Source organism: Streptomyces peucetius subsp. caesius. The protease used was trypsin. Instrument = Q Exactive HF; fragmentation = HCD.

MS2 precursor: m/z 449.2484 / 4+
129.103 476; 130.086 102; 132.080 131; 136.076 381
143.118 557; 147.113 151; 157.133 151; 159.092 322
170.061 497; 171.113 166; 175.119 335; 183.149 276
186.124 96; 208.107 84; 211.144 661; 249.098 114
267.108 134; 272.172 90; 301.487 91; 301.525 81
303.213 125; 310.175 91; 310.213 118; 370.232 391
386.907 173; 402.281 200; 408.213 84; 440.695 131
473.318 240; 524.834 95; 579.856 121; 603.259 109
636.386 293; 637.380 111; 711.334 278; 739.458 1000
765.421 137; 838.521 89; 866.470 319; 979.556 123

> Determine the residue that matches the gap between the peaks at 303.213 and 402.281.
The separation is 99.068, consistent with valine (V) at residue mass 99.068.

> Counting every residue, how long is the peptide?
15 amino acid residues.

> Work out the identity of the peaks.
136.076 (imm. Y) | 157.133 (a2) | 175.119 (y1) | 303.213 (y2) | 310.175 (b8^3+) | 402.281 (y3) | 408.213 (b7^2+) | 473.318 (y4) | 636.386 (y5) | 765.421 (y6) | 866.470 (y7) | 979.556 (y8)

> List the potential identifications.
IAQHEHVLTEYAVKR (0.99)

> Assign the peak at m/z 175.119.
m/z 175.119 is labelled y1, which refers to the last residue (R), charge 1+.